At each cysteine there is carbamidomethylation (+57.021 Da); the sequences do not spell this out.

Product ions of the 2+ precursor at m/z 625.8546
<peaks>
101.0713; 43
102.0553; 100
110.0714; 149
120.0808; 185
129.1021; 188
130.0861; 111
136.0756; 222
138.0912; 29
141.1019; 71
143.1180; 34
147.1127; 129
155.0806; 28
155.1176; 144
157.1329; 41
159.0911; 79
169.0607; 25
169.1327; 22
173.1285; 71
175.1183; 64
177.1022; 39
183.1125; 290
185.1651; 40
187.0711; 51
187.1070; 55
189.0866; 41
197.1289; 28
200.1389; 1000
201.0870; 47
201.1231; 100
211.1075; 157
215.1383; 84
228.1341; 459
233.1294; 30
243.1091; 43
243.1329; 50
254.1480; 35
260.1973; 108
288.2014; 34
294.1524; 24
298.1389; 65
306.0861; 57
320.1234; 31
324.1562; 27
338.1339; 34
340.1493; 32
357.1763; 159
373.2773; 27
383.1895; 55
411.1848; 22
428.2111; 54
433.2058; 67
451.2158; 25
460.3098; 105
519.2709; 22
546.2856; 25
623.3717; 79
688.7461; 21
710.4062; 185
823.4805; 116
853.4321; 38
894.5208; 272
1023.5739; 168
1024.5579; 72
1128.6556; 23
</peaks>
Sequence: NLEALSYSLLK 99%
Calculated monoisotopic mass: 1249.6918 Da
Intensity explained: 71%
Neutral mass: 1249.695 Da
Peak labels:
| m/z | ion |
|---|---|
| 147.1127 | y1 |
| 260.1973 | y2 |
| 373.2773 | y3 |
| 460.3098 | y4 |
| 623.3717 | y5 |
| 710.4062 | y6 |
| 823.4805 | y7 |
| 894.5208 | y8 |
| 1023.5739 | y9 |
| 228.1341 | b2 |
| 357.1763 | b3 |
| 428.2111 | b4 |
| 129.1021 | y1-H2O |
| 130.0861 | y1-NH3 |
| 211.1075 | b2-NH3 |
| 340.1493 | b3-NH3 |
| 411.1848 | b4-NH3 |
| 200.1389 | a2 |
| 173.1285 | internal LS-CO |
| 183.1125 | internal LS-H2O |
| 201.0870 | internal EA |
| 201.1231 | internal LS |
| 215.1383 | internal LE-CO |
| 243.1329 | internal LE |
| 320.1234 | internal SYS-H2O |
| 338.1339 | internal SYS |
| 451.2158 | internal LSYS |
| 102.0553 | immonium E |
| 136.0756 | immonium Y |

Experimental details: Proteins were proteolysed with trypsin. Spectrometer: Q Exactive. The peak lists were processed by MaxQuant, which moves fragments of known charge to their 1+ m/z.